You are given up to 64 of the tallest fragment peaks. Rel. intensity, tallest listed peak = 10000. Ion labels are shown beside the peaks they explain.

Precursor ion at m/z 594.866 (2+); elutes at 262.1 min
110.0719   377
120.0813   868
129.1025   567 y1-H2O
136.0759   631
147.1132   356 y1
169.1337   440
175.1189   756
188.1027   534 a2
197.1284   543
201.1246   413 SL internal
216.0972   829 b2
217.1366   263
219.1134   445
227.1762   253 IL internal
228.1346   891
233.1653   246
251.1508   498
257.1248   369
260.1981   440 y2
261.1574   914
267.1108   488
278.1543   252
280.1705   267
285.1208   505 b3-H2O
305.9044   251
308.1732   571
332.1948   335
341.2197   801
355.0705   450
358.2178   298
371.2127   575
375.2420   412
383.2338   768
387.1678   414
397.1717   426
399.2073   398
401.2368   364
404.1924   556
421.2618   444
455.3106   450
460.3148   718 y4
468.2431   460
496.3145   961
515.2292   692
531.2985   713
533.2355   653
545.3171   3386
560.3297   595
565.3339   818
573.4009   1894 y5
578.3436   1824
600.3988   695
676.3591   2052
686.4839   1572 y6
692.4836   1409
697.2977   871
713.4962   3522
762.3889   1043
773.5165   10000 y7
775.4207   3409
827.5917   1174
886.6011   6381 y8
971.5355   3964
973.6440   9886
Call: NTSLSILSLLK
Reliability: confident, 99%
PTMs: none
Elemental formula: C53H97N13O17
Bond coverage: 8 of 10
Precursor neutral mass: 1187.717 Da
Residues the ladder does not order: N1-T2, S8-L9

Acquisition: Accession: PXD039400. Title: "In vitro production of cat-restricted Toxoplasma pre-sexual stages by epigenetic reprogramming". The study covers Homo sapiens and Toxoplasma gondii RH. The peptides result from digestion with trypsin. Recorded on Q Exactive HF.